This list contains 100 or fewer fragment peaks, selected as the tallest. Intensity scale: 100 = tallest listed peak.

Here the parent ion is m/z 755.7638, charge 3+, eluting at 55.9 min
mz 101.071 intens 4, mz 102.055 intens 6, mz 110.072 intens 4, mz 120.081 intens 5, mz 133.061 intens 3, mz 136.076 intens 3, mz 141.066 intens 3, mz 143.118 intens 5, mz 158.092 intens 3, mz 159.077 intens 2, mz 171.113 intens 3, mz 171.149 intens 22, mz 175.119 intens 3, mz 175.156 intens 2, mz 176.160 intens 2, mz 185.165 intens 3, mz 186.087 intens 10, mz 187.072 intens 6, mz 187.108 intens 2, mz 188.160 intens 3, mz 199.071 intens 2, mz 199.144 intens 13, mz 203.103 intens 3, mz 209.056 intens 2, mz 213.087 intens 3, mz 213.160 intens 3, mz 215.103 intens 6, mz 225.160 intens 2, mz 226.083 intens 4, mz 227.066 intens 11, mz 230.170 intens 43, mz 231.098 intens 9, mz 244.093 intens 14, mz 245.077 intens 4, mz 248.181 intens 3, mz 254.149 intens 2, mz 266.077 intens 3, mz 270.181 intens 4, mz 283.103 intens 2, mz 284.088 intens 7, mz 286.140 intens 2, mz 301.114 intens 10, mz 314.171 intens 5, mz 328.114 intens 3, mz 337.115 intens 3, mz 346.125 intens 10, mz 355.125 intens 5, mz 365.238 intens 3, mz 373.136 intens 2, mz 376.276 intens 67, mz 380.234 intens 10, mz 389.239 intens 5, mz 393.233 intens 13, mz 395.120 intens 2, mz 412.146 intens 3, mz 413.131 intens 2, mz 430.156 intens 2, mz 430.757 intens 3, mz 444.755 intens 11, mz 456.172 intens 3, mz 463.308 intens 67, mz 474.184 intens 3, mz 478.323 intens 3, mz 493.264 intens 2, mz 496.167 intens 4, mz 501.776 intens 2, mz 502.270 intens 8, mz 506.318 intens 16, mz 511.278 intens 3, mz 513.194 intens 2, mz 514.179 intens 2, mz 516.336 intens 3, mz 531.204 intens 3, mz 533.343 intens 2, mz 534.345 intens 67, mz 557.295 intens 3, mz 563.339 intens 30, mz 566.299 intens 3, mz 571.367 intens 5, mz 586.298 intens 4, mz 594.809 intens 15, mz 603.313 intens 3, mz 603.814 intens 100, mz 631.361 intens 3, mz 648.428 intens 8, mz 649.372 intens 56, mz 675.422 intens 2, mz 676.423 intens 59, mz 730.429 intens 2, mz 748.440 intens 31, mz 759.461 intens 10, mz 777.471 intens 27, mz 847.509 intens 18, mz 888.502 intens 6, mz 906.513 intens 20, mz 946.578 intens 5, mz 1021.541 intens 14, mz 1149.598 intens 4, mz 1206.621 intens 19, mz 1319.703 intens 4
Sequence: [+229.1629]-YLGLTEDQGLVVVDASK[+229.1629], probability 0.99
Modified residues: a TMT 6/10/11-plex tag on the N-terminus and a TMT 6/10/11-plex tag on K17; Precursor mass error: +1.2 ppm; Backbone bonds with an ion: 16 of 16; Protein match: Ryanodine receptor 1 (Ryr1, E9PZQ0); Species: Mus musculus; Order taken from the database: none
Peak identities: 534.345 [y3], 376.276 [y1], 463.308 [y2], 676.423 [b4], 649.372 [y4], 230.170 [tag ion], 748.440 [y5], 563.339 [b3], 777.471 [b5], 171.149 [int(VV-CO)], 906.513 [b6], 1206.621 [b9], 847.509 [y6], 506.318 [b2], 244.093 [int(DQ)], 1021.541 [b7], 393.233 [b1], 199.144 [int(VV)], 227.066 [int(ED-H2O)], 301.114 [int(DQG)], 759.461 [b5-H2O], 346.125 [int(TED)], 186.087 [int(QG)], 231.098 [int(TE)], 648.428 [a4], 102.055 [imm. E], 888.502 [b6-H2O], 187.072 [int(DA)], 215.103 [int(VD)], 355.125 [int(EDQ-H2O)], 946.578 [y7], 143.118 [int(LG-CO)], 314.171 [int(VVD)], 270.181 [int(GLV)], 245.077 [int(ED)], 1319.703 [b10], 1149.598 [b8], 101.071 [imm. Q], 136.076 [imm. Y], 203.103 [int(TE-CO)], 213.087 [int(TE-H2O)], 158.092 [int(QG-CO)], 213.160 [int(LV)], 171.113 [int(LG)], 474.184 [int(TEDQ)], 631.361 [y4-H2O], 185.165 [int(LV-CO)], 516.336 [y3-H2O], 365.238 [a1], 141.066 [int(AS-H2O)], 328.114 [int(TED-H2O)], 478.323 [a2], 373.136 [int(EDQ)], 286.140 [int(VDA)], 159.077 [int(AS)], 187.108 [int(VD-CO)], 430.156 [int(EDQG)], 730.429 [y5-H2O]

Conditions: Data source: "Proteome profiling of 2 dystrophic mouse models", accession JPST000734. The sample comes from Mus musculus. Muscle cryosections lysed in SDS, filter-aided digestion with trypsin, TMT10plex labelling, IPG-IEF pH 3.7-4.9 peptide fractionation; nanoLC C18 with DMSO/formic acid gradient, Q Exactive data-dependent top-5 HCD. Sample conditions: strain: C57BL/6 background; material: tibialis anterior muscle; health: mixed: healthy and Duchenne muscular dystrophy models; multiplexed genotypes: wild type, mdx, mdx52 (3 mice each); fraction: IEF fraction 14. Proteins were subjected to digestion with trypsin. Spectra were recorded on Q Exactive using HCD fragmentation.